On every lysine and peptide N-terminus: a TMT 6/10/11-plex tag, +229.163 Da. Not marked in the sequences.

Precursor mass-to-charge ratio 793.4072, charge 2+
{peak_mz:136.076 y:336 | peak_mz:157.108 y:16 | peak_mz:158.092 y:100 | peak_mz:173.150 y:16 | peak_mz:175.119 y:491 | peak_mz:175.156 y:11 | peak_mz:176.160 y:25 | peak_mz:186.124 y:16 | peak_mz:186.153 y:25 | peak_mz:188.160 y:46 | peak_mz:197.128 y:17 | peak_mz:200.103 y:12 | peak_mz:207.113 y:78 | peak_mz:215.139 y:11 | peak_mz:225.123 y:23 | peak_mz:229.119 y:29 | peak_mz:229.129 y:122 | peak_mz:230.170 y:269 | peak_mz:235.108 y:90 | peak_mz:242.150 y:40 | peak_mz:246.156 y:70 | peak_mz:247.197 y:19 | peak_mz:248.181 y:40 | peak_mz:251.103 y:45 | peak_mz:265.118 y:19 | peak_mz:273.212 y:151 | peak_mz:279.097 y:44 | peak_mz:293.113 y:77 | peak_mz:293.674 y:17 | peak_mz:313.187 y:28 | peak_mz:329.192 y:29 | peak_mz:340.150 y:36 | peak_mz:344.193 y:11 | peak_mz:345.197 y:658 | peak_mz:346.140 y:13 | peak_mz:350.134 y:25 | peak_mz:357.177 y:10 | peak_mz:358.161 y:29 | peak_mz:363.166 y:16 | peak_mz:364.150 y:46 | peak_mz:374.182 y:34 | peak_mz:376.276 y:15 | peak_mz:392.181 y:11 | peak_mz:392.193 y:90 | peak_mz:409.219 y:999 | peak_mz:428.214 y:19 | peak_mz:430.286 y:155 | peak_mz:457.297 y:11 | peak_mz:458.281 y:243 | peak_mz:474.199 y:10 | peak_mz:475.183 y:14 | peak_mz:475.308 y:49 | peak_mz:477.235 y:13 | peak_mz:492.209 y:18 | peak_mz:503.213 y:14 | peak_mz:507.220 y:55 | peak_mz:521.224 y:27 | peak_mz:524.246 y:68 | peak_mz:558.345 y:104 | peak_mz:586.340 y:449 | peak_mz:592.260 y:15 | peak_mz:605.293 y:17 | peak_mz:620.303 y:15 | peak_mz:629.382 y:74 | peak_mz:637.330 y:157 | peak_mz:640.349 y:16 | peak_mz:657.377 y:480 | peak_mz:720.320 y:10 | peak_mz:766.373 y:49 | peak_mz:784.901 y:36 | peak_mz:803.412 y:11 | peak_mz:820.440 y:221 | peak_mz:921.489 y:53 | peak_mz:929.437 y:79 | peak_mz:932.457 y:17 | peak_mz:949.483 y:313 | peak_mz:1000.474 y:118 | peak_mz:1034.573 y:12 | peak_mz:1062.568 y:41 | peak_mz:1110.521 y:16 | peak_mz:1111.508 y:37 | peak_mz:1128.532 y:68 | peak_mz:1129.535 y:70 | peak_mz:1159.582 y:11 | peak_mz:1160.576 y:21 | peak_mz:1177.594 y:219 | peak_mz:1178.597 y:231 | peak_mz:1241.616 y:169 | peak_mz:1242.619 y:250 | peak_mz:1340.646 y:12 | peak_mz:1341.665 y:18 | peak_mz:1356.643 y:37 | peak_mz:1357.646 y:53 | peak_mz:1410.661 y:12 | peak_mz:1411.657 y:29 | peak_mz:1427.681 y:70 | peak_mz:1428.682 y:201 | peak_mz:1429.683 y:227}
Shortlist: {"DLQAYEIDYAR": "99%"}
PTMs: only the fixed ones; Elemental formula: C68[13C]4H109N16[15N]O23; Theoretical neutral mass: 1584.7987 Da; Mass error: +0.7 ppm; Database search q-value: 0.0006; Observed mass: 1584.800 Da
Fragment assignments:
imm(Y)	136.076
y1-H2O+	157.108
y1-NH3+	158.092
y1+	175.119
internal-QA	200.103
internal-AY-CO	207.113
internal-ID	229.119
y2-NH3+	229.129
whole tag	230.170
internal-AY	235.108
internal-LQ	242.150
y2+	246.156
internal-DY-CO	251.103
internal-YE-CO	265.118
internal-DY	279.097
internal-YE	293.113
internal-LQA	313.187
internal-EID-H2O	340.150
b1+	345.197
internal-AYE-H2O	346.140
internal-DYA	350.134
internal-EID	358.161
internal-QAY	363.166
internal-AYE	364.150
internal-IDY	392.181
y3-NH3+	392.193
y3+	409.219
a2+	430.286
b2+	458.281
internal-AYEI	477.235
internal-QAYE	492.209
y4-NH3+	507.220
internal-YEID	521.224
y4+	524.246
a3+	558.345
b3+	586.340
y5-NH3+	620.303
a4+	629.382
y5+	637.330
b4-NH3+	640.349
b4+	657.377
y6+	766.373
precursor-NH3++	784.901
b5-NH3+	803.412
b5+	820.440
a6+	921.489
y7+	929.437
b6-NH3+	932.457
b6+	949.483
y8+	1000.474
a7+	1034.573
b7+	1062.568
y9-H2O+	1110.521
y9-NH3+	1111.508
y9+	1128.532
y9+ M+1	1129.535
b8-H2O+	1159.582
b8-NH3+	1160.576
b8+	1177.594
b8+ M+1	1178.597
y10+	1241.616
y10+ M+1	1242.619
b9+	1340.646

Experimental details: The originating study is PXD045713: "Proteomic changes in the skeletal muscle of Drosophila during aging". Material from Drosophila melanogaster was analysed. Conditions of this sample: run type: fraction series; strain: w1118; material: thorax (skeletal muscle), male; mixed conditions: age 1 week and 8 weeks; fraction: 7. The protease used was trypsin. For these measurements the instrument was Orbitrap Fusion and fragmentation was done by HCD.